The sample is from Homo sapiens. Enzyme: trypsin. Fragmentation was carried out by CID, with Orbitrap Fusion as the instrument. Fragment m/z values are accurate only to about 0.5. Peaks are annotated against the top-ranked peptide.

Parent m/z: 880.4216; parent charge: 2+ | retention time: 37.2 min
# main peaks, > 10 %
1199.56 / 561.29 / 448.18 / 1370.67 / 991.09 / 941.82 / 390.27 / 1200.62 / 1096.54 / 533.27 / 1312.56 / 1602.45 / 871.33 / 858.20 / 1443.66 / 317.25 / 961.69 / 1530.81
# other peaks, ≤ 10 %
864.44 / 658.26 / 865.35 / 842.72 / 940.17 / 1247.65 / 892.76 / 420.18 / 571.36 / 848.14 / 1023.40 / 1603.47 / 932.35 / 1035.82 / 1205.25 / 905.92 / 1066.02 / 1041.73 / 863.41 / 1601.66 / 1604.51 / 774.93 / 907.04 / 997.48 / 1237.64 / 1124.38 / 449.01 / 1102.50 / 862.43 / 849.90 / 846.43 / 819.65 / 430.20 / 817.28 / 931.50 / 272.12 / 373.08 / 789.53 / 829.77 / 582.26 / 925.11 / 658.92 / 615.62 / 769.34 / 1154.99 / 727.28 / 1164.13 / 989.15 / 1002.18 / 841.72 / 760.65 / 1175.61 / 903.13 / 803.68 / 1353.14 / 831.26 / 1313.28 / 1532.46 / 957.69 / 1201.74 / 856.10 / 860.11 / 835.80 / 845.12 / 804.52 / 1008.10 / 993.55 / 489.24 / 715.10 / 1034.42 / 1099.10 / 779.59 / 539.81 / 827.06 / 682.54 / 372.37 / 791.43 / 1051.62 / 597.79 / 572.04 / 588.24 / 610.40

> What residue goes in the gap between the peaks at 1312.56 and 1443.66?
Subtraction gives 131.10, which matches the residue mass of methionine (M) (131.04).

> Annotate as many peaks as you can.
317.25 = b1, 390.27 = y3, 420.18 = a2, 430.20 = b2-H2O, 448.18 = b2, 449.01 = b2 isotope, 533.27 = a3, 561.29 = b3, 658.26 = b4, 864.44 = a6, 871.33 = precursor-H2O++, 997.48 = y8-H2O, 1096.54 = a8, 1102.50 = y9, 1199.56 = y10, 1200.62 = y10 isotope, 1237.64 = b9-H2O, 1312.56 = y11, 1370.67 = b10, 1443.66 = y12

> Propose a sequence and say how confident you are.
(tmt)-SMIPSFMTMDQSR (prob. 99%)

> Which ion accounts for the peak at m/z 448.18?
m/z 448.18 is due to b2, that is, the first 2 residues (SM), charge 1+.

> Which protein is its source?
Gamma-tubulin complex component 3 (TUBGCP3, Q96CW5), residues 469 to 481.